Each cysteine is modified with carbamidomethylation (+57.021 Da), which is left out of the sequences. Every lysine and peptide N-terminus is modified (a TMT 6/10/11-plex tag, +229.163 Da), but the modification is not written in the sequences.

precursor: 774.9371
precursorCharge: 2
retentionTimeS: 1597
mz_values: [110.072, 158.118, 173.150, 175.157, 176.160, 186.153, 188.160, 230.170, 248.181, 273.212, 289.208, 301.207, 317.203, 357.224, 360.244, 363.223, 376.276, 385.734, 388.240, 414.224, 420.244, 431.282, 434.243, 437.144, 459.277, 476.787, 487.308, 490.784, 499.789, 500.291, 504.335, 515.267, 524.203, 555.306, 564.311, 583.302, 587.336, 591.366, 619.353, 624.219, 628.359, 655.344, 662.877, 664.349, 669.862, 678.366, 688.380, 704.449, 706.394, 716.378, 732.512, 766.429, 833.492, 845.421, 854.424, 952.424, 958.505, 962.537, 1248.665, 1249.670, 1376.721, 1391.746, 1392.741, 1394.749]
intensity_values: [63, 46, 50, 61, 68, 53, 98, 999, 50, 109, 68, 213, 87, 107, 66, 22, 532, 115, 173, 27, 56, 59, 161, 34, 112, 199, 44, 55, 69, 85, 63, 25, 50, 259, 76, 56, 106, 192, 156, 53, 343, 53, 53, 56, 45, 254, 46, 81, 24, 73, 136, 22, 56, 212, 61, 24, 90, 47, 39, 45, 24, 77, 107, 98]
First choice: ASAQEEISQK [0.99]
Molecular formula: C60[13C]8H115N15[15N]2O23; Calculated monoisotopic mass: 1547.8561 Da; Share of listed intensity explained: 48%; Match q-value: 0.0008; Taxon: Mus musculus; Order taken from the database: none
Annotated peaks: 230.170 [whole tag] | 273.212 [a1] | 301.207 [b1] | 360.244 [a2] | 376.276 [y1] | 388.240 [b2] | 431.282 [a3] | 459.277 [b3] | 487.308 [y2-17] | 504.335 [y2] | 587.336 [b4] | 591.366 [y3] | 688.380 [a5] | 704.449 [y4] | 716.378 [b5] | 766.429 [prec-17^2+] | 833.492 [y5] | 845.421 [b6] | 958.505 [b7] | 962.537 [y6] | 1248.665 [y9] | 1249.670 [y9 isotope]

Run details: Species of origin: Mus musculus. Recorded for this sample: strain: C57BL/6 background; material: tibialis anterior muscle; health: mixed: healthy and Duchenne muscular dystrophy models; time: 16 weeks of age; multiplexed genotypes: wild type, mdx, mdx52 (3 mice each); fraction: IEF fraction 61. The proteins had been digested by trypsin. Data were collected with HCD fragmentation on Q Exactive.